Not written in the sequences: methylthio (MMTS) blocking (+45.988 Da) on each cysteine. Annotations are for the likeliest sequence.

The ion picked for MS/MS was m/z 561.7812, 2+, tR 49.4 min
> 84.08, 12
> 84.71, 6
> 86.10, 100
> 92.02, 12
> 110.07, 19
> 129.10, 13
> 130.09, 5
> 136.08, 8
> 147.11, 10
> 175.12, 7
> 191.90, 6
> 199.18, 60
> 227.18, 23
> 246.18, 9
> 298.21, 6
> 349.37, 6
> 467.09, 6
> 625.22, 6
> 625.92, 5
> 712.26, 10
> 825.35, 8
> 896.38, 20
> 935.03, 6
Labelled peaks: y1 147.11, y2 246.18, y5 625.22, y6 712.26, y7 825.35, y8 896.38, b2 227.18, b3 298.21, y1-H2O 129.10, y1-NH3 130.09, a2 199.18, imm(K-NH3) 84.08, imm(L/I) 86.10
Candidate sequences:
  LIALSCDDVK (very strong, 99%)
Mass error: +1.6 ppm
Matched intensity: 78%
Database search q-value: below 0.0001
Protein's organism: Diaphorina citri
Order not fixed by the main ion series: C6-D8

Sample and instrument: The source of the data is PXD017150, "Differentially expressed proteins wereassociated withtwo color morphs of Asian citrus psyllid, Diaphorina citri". Species sampled: Diaphorina citri. Enzymatic digestion was performed using trypsin. MS instrument: Q Exactive.